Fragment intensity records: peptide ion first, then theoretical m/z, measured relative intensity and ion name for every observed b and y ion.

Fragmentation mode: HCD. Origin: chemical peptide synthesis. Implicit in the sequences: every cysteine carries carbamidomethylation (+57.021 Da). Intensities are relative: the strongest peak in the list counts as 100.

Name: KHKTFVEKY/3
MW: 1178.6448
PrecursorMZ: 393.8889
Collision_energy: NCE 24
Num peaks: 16
182.081 12 y1
248.156 4 b4^2
266.161 5 b2
310.176 5 y2
321.690 10 b5^2
343.181 6 y5^2
371.224 10 b6^2
435.745 16 b7^2
439.219 13 y3
457.753 9 y7^2
499.793 10 b8^2
526.282 100 y8^2
538.287 15 y4
685.356 8 y5
786.403 6 y6
870.483 7 b7

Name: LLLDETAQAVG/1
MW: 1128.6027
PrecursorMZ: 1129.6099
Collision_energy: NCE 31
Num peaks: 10
227.175 99 b2
340.259 21 b3
374.203 20 y4
455.286 67 b4
584.329 58 b5
685.377 48 b6
756.414 67 b7
884.472 59 b8
955.509 100 b9
1054.578 18 b10

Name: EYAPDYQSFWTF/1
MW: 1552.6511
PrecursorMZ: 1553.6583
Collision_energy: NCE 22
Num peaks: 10
739.293 11 b6
815.372 19 y6
867.352 51 b7
954.384 23 b8
978.436 9 y7
1101.452 79 b9
1190.515 100 y9
1261.552 41 y10
1287.532 100 b10
1388.579 58 b11

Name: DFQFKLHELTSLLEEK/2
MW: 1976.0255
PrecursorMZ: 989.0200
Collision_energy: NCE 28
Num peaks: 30
147.113 22 y1
263.103 18 b2
276.155 46 y2
391.161 73 b3
405.198 47 y3
518.282 44 y4
538.230 31 b4
599.819 5 y10^2
631.366 12 y5
656.361 5 y11^2
666.325 10 b5
673.841 7 b11^2
718.398 21 y6
720.409 9 y12^2
730.383 7 b12^2
779.409 42 b6
786.925 5 b13^2
793.943 10 y13^2
819.446 26 y7
851.446 10 b14^2
916.468 83 b7
931.507 7 y15^2
932.530 100 y8
1045.510 9 b8
1061.573 21 y9
1158.594 8 b9
1198.631 36 y10
1259.642 8 b10
1311.715 17 y11
1459.758 7 b12

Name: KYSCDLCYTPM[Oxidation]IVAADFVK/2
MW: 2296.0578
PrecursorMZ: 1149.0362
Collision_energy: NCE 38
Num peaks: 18
147.113 58 y1
246.181 42 y2
292.166 15 b2
379.198 15 b3
393.250 62 y3
508.277 30 y4
579.314 47 y5
644.770 14 b10^2
650.351 96 y6
654.255 51 b5
718.288 32 b11^2
749.419 32 y7
767.339 12 b6
862.503 13 y8
927.370 32 b7
1090.433 43 b8
1106.591 30 y10
1191.481 100 b9

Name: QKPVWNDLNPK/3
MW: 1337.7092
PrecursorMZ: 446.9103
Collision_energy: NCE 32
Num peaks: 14
147.113 14 y1
244.166 100 y2
257.161 1 b2
354.214 1 b3
358.208 28 y3
453.282 3 b4
471.293 31 y4
541.785 4 y9^2
586.320 42 y5
605.833 2 y10^2
700.362 43 y6
886.442 12 y7
985.510 3 y8
1082.563 3 y9

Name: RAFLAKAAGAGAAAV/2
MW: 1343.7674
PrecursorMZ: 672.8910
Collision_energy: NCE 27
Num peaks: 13
189.123 5 y2
479.285 9 b10^2
488.298 14 b4
507.796 9 b11^2
543.314 50 b12^2
559.335 23 b5
578.833 100 b13^2
614.352 91 b14^2
687.430 18 b6
758.467 18 b7
829.504 18 b8
886.526 5 b9
957.563 9 b10